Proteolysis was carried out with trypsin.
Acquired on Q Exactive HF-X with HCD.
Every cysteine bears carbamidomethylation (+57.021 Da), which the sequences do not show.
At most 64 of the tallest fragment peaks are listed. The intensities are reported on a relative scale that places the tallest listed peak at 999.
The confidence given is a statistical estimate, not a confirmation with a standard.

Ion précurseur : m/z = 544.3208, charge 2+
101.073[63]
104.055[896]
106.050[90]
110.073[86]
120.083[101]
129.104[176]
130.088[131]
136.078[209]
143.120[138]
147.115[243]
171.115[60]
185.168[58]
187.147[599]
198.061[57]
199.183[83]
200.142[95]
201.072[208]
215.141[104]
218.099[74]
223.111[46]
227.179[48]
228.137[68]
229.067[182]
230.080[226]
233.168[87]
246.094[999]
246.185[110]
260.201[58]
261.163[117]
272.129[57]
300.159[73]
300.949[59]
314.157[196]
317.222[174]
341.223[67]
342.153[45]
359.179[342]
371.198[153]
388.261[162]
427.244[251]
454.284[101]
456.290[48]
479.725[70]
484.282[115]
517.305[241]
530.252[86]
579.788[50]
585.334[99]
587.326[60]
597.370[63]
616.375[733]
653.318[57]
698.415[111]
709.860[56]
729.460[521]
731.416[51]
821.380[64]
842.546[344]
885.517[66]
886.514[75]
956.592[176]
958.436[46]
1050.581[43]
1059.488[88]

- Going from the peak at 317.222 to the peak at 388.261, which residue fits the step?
  Between the peaks lies a gap of 71.039, matching alanine (A), for which the residue mass is 71.037.

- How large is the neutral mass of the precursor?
  1086.627 Da, the result of (m/z minus 1.00728) times 2.

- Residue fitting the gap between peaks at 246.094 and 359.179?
  With a residue mass of 113.084, leucine or isoleucine (L/I) matches the gap of 113.085.

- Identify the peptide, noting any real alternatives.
    MNLLVEAAVK (near certain)

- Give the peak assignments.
  104.06 imm. M | 129.10 y1-18 | 130.09 y1-17 | 143.12 AV-28 internal | 147.12 y1 | 171.12 AV internal | 199.18 LL-28 internal | 200.14 NL-28 internal | 218.10 a2 | 227.18 LL internal | 228.14 NL internal | 229.07 b2-17 | 246.09 b2 | 246.19 y2 | 272.13 EAA internal | 300.16 VEA internal | 317.22 y3 | 341.22 NLL internal | 342.15 b3-17 | 359.18 b3 | 371.20 VEAA internal | 388.26 y4 | 517.31 y5 | 616.38 y6 | 729.46 y7 | 842.55 y8 | 956.59 y9

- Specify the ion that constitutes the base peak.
  That's b2 at m/z 246.094, in other words the first 2 residues (MN), charge 1+.

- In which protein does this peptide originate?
  Foldase protein PrsA (prsA, A0AAW8RA13, Carnobacterium divergens), residues 108 to 117.

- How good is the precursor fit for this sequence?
  That is an error of +15.0 ppm, since the calculated m/z is 544.3126.

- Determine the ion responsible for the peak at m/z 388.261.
  Assignment for m/z 388.261: y4, i.e. the last 4 residues (AAVK), charge 1+.